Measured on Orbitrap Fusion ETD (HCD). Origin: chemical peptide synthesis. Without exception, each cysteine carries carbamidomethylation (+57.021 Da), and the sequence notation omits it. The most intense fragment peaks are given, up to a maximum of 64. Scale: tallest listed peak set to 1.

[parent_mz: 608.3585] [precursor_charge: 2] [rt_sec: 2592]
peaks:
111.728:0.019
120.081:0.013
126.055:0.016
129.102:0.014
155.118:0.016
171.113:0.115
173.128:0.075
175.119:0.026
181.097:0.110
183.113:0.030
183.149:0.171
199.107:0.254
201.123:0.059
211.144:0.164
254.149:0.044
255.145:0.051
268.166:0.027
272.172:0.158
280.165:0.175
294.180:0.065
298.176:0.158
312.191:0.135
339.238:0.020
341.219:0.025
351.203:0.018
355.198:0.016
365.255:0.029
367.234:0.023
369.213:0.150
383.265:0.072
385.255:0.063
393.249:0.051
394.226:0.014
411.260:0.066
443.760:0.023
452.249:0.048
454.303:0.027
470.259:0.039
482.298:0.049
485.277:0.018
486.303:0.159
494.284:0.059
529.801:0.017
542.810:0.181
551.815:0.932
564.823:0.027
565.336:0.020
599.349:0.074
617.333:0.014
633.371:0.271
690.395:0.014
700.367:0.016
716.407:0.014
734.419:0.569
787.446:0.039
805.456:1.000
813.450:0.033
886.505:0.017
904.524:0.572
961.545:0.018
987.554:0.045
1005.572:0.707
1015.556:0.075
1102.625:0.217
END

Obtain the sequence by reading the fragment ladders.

Neutral mass 1214.702 Da (precursor m/z 608.3585, 2+).

The y series goes from the C-terminus, and its starting value is water plus a proton (19.018):
y1 175.119: +156.101 = R
y2 272.172: +97.053 = P
y3 385.255: +113.083 = L/I
y4 486.303: +101.048 = T
y5 633.371: +147.068 = F
y6 734.419: +101.048 = T
y7 805.456: +71.037 = A
y8 904.524: +99.068 = V
y9 1005.572: +101.048 = T
y10 1102.625: +97.053 = P
Between the last y ion and the whole peptide (MH+): 113.08 = L/I

b-ion series, N-terminus onward, starting at 1.007 (a proton):
b2 211.144: +210.137 = perhaps L/I + P (order unknown)
b3 312.191: +101.047 = T
b4 411.260: +99.069 = V
b5 482.298: +71.038 = A

With a calculated mass of 1214.702 Da, IPTVATFTIPR is the matched peptide. Caveat: nothing in these steps tells L from I.

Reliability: 99%
Identified fragments:
ion	m/z
F immonium	120.08
internal-VA	171.11
internal-TV-CO	173.13
y1	175.12
internal-PT-H2O	181.10
internal-TV-H2O	183.11
a2	183.15
internal-PT	199.11
internal-TV	201.12
b2	211.14
y2-NH3	255.15
y2	272.17
internal-PTV-H2O	280.17
b3-H2O	294.18
internal-PTV	298.18
b3	312.19
internal-PTVA	369.21
a4	383.27
y3	385.26
b4-H2O	393.25
y7-H2O 2+	394.23
b4	411.26
y8-H2O 2+	443.76
a5	454.30
internal-PTVAT	470.26
b5	482.30
y4	486.30
y9-H2O 2+	494.28
y10-H2O 2+	542.81
y10 2+	551.82
b6-H2O	565.34
p-H2O 2+	599.35
internal-PTVATF	617.33
y5	633.37
y6-H2O	716.41
y6	734.42
y7-H2O	787.45
y7	805.46
b8-H2O	813.45
y8	904.52
y9-H2O	987.55
y9	1005.57
y10	1102.63